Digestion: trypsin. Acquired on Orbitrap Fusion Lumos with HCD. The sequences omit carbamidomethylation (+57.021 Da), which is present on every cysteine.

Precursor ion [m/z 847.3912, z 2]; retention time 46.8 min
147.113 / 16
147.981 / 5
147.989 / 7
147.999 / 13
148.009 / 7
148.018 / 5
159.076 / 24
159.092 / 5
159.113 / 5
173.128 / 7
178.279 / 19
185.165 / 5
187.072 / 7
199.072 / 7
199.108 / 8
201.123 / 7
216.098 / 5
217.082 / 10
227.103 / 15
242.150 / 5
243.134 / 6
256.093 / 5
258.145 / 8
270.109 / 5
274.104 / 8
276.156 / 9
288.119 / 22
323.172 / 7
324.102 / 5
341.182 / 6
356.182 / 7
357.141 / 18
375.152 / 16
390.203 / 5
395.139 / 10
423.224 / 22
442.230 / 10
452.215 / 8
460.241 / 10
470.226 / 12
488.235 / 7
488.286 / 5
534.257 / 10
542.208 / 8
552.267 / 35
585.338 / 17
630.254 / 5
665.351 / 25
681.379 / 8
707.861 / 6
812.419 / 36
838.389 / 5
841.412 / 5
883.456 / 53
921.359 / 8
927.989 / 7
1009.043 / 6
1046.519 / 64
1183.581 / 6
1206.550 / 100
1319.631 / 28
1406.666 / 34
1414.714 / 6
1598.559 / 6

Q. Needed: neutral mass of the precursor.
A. 1692.768 Da = 2 × (m/z − 1.00728).

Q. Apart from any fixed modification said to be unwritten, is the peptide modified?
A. No, nothing to report.

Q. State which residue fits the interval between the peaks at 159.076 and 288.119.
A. The match is glutamate (E): gap 129.043, residue mass 129.043.

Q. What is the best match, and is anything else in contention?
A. TGESLCYAFIEFEK (0.99)

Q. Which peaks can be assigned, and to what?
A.
147.11 y1
276.16 y2
423.22 y3
552.27 y4
665.35 y5
812.42 y6
883.46 y7
442.23 y7 2+
1046.52 y8
1206.55 y9
1319.63 y10
1406.67 y11
159.08 b2
288.12 b3
375.15 b4
488.24 b5
258.15 y2-H2O
534.26 y4-H2O
270.11 b3-H2O
357.14 b4-H2O
470.23 b5-H2O
630.25 b6-H2O
460.24 a5
838.39 precursor-H2O 2+
173.13 internal SL-CO
187.07 internal GE
199.07 internal ES-H2O
201.12 internal SL
217.08 internal ES
243.13 internal IE
256.09 internal GES-H2O
274.10 internal GES
324.10 internal CY
390.20 internal FIE
395.14 internal CYA
542.21 internal CYAF

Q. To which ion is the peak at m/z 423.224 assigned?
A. The peak at m/z 423.224 is y3: the last 3 residues (FEK), charge 1+.

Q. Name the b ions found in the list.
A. b2, b3, b4 and b5.